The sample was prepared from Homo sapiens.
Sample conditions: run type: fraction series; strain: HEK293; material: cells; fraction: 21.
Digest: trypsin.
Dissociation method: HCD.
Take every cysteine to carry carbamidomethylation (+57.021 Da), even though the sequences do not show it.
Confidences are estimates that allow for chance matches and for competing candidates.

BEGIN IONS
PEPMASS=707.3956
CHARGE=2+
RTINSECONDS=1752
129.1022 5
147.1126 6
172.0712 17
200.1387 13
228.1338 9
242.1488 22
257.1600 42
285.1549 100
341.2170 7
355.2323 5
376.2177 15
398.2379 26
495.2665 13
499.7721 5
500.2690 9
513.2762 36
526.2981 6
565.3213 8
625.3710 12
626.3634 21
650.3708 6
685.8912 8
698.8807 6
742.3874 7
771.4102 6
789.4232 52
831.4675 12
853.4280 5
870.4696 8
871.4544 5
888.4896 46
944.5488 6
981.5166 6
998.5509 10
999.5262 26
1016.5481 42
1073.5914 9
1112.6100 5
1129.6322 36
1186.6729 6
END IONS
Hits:
  [Carbamyl]-AGLLQVYIHTQK (99%)
Chemical formula: C64H104N18O18 | Precursor mass error: -0.7 ppm | Matched intensity: 89% | Bond coverage: 10 of 11 | Protein: Ribosomal RNA small subunit methyltransferase NEP1 (EMG1, Q92979) | Residues: 103-114 | Protein's organism: Homo sapiens | Order not fixed by the main ion series: T10-Q11
Ions assigned: 147.1126 is y1, 376.2177 is y3, 513.2762 is y4, 626.3634 is y5, 789.4232 is y6, 888.4896 is y7, 1016.5481 is y8, 1129.6322 is y9, 565.3213 is y9++, 650.3708 is y11++, 172.0712 is b2, 285.1549 is b3, 398.2379 is b4, 526.2981 is b5, 625.3710 is b6, 129.1022 is y1-H2O, 495.2665 is y4-H2O, 871.4544 is y7-NH3, 999.5262 is y8-NH3, 499.7721 is y8-H2O++, 500.2690 is y8-NH3++, 1112.6100 is y9-NH3, 771.4102 is b7-NH3, 257.1600 is a3, 698.8807 is parent-NH3++, 200.1387 is QV-CO internal, 228.1338 is QV internal, 242.1488 is LQ internal, 341.2170 is LQV internal, 355.2323 is LLQ internal